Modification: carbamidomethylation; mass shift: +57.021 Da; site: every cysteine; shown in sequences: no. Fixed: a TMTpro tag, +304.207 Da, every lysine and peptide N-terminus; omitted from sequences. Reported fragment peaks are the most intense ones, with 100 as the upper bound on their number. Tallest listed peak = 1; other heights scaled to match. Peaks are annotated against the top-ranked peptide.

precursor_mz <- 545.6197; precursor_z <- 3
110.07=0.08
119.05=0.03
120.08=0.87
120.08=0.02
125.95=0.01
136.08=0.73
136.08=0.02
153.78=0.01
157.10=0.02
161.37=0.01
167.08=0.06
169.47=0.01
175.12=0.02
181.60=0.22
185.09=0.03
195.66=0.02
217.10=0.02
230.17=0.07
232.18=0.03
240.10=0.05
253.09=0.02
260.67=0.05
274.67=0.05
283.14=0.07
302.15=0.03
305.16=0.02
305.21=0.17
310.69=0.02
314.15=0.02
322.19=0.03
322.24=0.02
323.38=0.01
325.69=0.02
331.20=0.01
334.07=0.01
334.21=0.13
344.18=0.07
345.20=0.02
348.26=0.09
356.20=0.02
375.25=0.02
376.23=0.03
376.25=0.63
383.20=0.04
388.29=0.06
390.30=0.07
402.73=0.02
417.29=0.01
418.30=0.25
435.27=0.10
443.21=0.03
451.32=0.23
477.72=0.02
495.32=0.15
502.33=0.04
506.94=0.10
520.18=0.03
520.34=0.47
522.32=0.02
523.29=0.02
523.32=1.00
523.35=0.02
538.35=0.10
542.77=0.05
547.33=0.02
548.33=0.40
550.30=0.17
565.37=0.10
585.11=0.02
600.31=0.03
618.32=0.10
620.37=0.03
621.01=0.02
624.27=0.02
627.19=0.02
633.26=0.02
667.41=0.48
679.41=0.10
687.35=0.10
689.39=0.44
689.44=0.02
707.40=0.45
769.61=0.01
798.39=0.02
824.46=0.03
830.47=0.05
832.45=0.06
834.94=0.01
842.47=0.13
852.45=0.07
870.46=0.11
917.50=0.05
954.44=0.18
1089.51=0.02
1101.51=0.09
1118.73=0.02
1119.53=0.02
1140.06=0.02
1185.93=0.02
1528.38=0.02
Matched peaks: 523.32 = b2; 120.08 = imm. F; 136.08 = imm. Y; 376.25 = b1; 667.41 = y3-H3PO4; 520.34 = y2-H3PO4; 707.40 = b4; 689.39 = b4-H2O; 451.32 = y1; 305.21 = cleaved tag; 495.32 = a2; 334.21 = y3-H3PO4^2+; 842.47 = a5; 870.46 = b5; 618.32 = y2; 679.41 = a4; 348.26 = a1; 852.45 = b5-H2O; 167.08 = int PS-H2O; 830.47 = y4-H3PO4; 260.67 = y2-H3PO4^2+; 917.50 = y5-H3PO4; 383.20 = y3^2+; 620.37 = b3; 600.31 = y2-H2O; 185.09 = int PS; 157.10 = int PS-CO
Proposed sequence: AFPSYFS[+79.9663]K (confidence 99%)
Modified residues: phosphorylation on S7
Matched intensity: 66%
Cleavages seen: 7 of 7
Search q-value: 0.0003
Protein's organism: Mus musculus
Measured neutral mass: 1633.837 Da

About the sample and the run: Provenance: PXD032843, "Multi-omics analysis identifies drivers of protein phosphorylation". This one is from Mus musculus. Sample details: strain: Collaborative Cross strains (mixed in multiplex); material: heart; treatment: fasted 6 hours; extract: Fe-NTA phosphopeptide enrichment; multiplexed samples: male and female mice of 58 Collaborative Cross strains plus pooled reference. The digesting enzyme was trypsin. The fragmentation method was HCD.